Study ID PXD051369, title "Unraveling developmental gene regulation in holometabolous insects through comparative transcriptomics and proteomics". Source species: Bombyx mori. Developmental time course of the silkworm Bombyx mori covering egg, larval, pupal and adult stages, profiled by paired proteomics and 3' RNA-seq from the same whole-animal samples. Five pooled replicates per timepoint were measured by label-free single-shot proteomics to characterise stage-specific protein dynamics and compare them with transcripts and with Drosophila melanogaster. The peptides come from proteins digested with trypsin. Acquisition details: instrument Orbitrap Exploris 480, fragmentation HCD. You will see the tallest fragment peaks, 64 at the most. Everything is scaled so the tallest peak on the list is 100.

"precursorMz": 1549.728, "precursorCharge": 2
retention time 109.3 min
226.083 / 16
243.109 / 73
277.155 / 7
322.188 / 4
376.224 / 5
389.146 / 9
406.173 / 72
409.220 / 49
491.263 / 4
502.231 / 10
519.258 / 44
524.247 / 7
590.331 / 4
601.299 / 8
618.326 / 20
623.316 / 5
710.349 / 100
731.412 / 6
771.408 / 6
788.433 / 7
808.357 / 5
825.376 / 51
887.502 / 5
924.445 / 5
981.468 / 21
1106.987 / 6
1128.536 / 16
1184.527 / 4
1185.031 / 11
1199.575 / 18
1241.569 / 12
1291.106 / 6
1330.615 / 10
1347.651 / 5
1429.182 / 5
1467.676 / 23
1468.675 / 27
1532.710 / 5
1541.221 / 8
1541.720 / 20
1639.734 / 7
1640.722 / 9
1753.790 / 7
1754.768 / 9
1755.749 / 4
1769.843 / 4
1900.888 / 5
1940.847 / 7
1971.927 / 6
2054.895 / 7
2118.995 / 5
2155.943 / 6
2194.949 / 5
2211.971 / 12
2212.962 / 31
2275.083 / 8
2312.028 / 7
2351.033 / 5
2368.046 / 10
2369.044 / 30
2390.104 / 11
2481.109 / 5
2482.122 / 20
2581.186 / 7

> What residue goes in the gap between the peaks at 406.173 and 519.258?
The difference is 113.085, which corresponds to leucine or isoleucine (L/I), residue mass 113.084.

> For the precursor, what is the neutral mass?
The neutral mass is 3097.441 Da, from (m/z − 1.00728) × 2.

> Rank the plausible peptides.
NQYLVLGVGTNWNGDHMAFGVN[Deamidated]SVDSFR
Confidence in the match: 99%

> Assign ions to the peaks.
y6 = 710.35 | b2 = 243.11 | b3 = 406.17 | y7 = 825.38 | y3 = 409.22 | b4 = 519.26 | y20 M+1 = 2212.96 | y13 M+1 = 1468.68 | y13 = 1467.68 | y9 = 981.47 | b5 = 618.33 | precursor-NH3 2+ M+1 = 1541.72 | y11 = 1199.58 | b2-NH3 = 226.08 | y10 = 1128.54 | y20 = 2211.97 | y22 2+ M+1 = 1185.03 | y12 = 1330.62 | b4-NH3 = 502.23 | y22 = 2368.05 | b3-NH3 = 389.15 | b5-NH3 = 601.30 | precursor-NH3 2+ = 1541.22 | y4 = 524.25 | b7 = 788.43 | y15 = 1639.73 | int(YL) = 277.16 | b7-NH3 = 771.41 | b6 = 731.41 | y20-NH3 = 2194.95 | int(YLV) = 376.22 | y7-NH3 = 808.36 | b8 = 887.50 | y5 = 623.32 | y22-NH3 = 2351.03 | y8 = 924.45 | y2 = 322.19 | y22 2+ = 1184.53 | a5 = 590.33 | a4 = 491.26

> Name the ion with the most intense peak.
m/z 710.349: y6, the last 6 residues (SVDSFR), charge 1+.

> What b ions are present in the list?
b2, b3, b4, b5, b6, b7 and b8.